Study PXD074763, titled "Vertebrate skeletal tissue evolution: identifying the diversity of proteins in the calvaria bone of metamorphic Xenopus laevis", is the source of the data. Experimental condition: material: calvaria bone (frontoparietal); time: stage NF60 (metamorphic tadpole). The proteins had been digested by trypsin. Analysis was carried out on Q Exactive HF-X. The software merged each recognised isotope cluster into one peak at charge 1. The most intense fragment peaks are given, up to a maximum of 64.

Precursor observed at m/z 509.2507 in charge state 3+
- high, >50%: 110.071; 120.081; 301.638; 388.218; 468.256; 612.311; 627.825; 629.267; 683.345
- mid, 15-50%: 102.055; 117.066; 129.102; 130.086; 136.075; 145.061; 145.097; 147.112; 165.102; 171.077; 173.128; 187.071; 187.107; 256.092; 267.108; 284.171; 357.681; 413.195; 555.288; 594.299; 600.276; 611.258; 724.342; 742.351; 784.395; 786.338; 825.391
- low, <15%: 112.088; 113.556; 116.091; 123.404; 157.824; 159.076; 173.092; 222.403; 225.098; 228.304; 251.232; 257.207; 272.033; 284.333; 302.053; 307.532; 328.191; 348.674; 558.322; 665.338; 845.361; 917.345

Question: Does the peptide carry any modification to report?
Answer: No.

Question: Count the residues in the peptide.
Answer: Peptide length = 14 residues.

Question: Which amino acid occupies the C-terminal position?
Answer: Lysine, written K.

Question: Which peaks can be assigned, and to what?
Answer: 120.081 is imm F, 612.311 is y6, 683.345 is y7, 468.256 is y4, 110.071 is imm H, 629.267 is b5, 145.061 is internal GS, 129.102 is y1-H2O, 102.055 is imm E, 147.112 is y1, 611.258 is b5-H2O, 284.171 is y2, 724.342 is b6-H2O, 784.395 is y8, 145.097 is internal TA-CO, 742.351 is b6, 413.195 is b3, 130.086 is y1-NH3, 825.391 is b7-H2O, 267.108 is internal HE, 117.066 is internal GS-CO, 555.288 is y5, 594.299 is y6-H2O, 665.338 is y7-H2O, 225.098 is internal SH, 173.092 is internal TA

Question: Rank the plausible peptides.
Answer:
1. FQHESITAGSPSHK | near certain, 99%

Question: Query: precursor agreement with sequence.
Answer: The m/z calculates to 509.2513, so the error is -1.2 ppm.

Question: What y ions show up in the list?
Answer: y1, y2, y4, y5, y6, y7 and y8.